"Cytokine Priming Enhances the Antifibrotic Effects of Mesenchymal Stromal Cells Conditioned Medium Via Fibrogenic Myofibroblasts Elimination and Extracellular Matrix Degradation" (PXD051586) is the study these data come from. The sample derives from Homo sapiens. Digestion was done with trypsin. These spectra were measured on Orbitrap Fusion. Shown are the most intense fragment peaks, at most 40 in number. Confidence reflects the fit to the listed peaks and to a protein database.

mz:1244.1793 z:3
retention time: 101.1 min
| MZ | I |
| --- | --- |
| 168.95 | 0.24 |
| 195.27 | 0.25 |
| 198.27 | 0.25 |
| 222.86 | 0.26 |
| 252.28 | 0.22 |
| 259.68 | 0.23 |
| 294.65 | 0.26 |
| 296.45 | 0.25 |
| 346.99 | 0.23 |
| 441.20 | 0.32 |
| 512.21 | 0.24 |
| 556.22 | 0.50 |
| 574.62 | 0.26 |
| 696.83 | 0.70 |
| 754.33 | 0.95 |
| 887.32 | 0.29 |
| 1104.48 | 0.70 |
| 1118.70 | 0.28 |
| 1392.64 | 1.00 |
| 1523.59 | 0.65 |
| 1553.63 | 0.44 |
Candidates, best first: {"GDIC[+58.0055]KDDFDNDNIPDIDDVC[+58.0055]PENNAISETDFR": "60%", "other": "40%"}
Ions assigned:
754.33 → y6
1392.64 → y12
696.83 → y12 2+
1553.63 → y13
1104.48 → y19 2+
1523.59 → b13
441.20 → internal PDID
556.22 → internal PDIDD